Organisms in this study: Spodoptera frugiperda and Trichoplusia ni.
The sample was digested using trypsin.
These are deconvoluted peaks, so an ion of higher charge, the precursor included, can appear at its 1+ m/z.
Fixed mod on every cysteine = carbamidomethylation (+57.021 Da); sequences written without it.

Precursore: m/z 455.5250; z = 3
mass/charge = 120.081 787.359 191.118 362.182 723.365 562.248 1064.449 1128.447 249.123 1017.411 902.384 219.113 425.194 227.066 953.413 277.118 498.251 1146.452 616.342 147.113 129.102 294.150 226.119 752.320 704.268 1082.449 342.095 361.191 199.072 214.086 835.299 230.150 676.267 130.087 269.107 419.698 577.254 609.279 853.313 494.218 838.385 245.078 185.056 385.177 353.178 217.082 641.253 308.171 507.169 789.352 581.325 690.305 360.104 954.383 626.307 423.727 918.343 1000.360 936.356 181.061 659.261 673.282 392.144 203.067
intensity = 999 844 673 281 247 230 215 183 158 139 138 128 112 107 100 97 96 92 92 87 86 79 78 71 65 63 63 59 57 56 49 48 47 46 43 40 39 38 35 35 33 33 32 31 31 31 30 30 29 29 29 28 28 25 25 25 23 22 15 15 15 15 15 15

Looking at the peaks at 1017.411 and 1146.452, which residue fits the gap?
Gap: 129.041 | Match: glutamate (E) | Residue mass: 129.043

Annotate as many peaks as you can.
120.081  imm. F
129.102  y(1)-H2O
130.087  y(1)-NH3
147.113  y(1)
191.118  a(2)
217.082  int(ED-CO)
219.113  b(2)
226.119  int(PQ)
227.066  int(ED-H2O)
230.150  y(2)-CH4SO
245.078  int(ED)
269.107  int(HM)
277.118  y(2)-NH3
294.150  y(2)
342.095  int(EDD-H2O)
360.104  int(EDD)
361.191  y(3)-CH4SO
392.144  int(FED)
425.194  y(3)
494.218  int(PQHM)
498.251  y(4)-CH4SO
507.169  int(FEDD)
562.248  y(4)
626.307  y(5)-CH4SO
641.253  int(PQHMM(ox))
673.282  y(5)-NH3
690.305  y(5)
723.365  y(6)-CH4SO
787.359  y(6)
838.385  y(7)-CH4SO
902.384  y(7)
953.413  y(8)-CH4SO
1017.411  y(8)
1128.447  y(9)-H2O
1146.452  y(9)

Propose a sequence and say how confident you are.
AFEDDPQHMM(ox)K - 0.95

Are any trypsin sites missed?
Count: 0.